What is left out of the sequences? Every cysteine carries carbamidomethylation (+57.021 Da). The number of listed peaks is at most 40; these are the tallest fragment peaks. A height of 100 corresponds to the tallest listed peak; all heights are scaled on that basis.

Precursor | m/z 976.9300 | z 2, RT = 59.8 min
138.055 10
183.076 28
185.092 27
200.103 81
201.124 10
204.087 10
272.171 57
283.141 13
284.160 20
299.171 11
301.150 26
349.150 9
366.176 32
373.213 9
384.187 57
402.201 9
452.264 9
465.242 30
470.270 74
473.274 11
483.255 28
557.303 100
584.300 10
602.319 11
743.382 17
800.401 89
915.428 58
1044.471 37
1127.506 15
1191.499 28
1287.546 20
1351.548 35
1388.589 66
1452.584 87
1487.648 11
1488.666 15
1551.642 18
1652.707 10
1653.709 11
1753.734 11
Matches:
- AQTTVTCM[Oxidation]EN[Deamidated]GWSPTPR (confidence 99%)
Modifications: oxidation on M8 and deamidation on N10
Calculated monoisotopic mass: 1951.8404 Da
Mass error: +2.6 ppm
Matched intensity: 88%
Backbone bonds with an ion: 14 of 16
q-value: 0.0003
Protein match: Complement factor H (CFH, P08603)
Residues: 425-441
Measured neutral mass: 1951.845 Da
Identified fragments:
183.076  b2-NH3
185.092  internal-SP
200.103  b2
201.124  internal-TV
272.171  y2
283.141  b3-H2O
301.150  b3
373.213  y3
384.187  b4-H2O
402.201  b4
452.264  y4-H2O
470.270  y4
483.255  b5-H2O
557.303  y5
584.300  b6-H2O
602.319  b6
743.382  y6
800.401  y7
915.428  y8
1044.471  y9
1127.506  y10-CH4SO
1191.499  y10
1287.546  y11-CH4SO
1351.548  y11
1388.589  y12-CH4SO
1452.584  y12
1487.648  y13-CH4SO
1551.642  y13
1652.707  y14
1653.709  y14+i
1753.734  y15

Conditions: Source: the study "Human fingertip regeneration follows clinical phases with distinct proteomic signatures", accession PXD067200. The sample was taken from Homo sapiens. The sample: material: wound fluid; clinical group: fingertip amputation wound; treatment: silicone finger cap. Digested with trypsin. The spectra were recorded on Q Exactive HF.